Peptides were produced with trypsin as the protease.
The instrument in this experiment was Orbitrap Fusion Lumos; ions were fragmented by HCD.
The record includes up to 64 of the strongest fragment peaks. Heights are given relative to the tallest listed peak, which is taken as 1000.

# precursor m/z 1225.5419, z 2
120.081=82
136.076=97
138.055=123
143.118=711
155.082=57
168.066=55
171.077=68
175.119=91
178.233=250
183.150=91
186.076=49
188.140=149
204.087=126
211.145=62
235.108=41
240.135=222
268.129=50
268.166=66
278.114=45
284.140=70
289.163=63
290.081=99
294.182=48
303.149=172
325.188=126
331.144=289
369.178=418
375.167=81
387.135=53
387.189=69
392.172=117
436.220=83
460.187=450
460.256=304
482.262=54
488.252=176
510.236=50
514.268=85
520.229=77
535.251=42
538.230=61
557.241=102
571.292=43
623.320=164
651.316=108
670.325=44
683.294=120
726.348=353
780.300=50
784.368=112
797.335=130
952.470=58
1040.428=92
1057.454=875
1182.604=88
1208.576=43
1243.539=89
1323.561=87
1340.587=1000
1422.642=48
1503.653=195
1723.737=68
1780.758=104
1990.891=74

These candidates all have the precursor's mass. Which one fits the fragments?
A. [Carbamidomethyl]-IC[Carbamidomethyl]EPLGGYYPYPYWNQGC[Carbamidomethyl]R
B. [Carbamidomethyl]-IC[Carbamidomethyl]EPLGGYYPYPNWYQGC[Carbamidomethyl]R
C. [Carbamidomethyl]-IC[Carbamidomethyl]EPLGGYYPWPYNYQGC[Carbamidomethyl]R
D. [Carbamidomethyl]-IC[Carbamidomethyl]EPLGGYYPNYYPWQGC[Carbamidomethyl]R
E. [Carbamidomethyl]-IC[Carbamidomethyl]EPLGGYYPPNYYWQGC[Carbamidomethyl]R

[Carbamidomethyl]-IC[Carbamidomethyl]EPLGGYYPWPYNYQGC[Carbamidomethyl]R (C).

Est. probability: 90%
Explained peaks:
175.119,y1
392.172,y3
520.229,y4
683.294,y5
797.335,y6
1057.454,y8
1243.539,y9
1340.587,y10
1503.653,y11
1723.737,y13
1780.758,y14
1990.891,y16
331.144,b2
460.187,b3
557.241,b4
670.325,b5
784.368,b7
1040.428,y8-17
1323.561,y10-17
143.118,a1
303.149,a2
183.150,internal PL-28
211.145,internal PL
268.166,internal PLG
278.114,internal YN
284.140,internal PW
290.081,internal C[Carbamidomethyl]E
325.188,internal PLGG
375.167,internal PYN
387.135,internal C[Carbamidomethyl]EP
488.252,internal PLGGY
538.230,internal PYNY
651.316,internal PLGGYY
136.076,immonium Y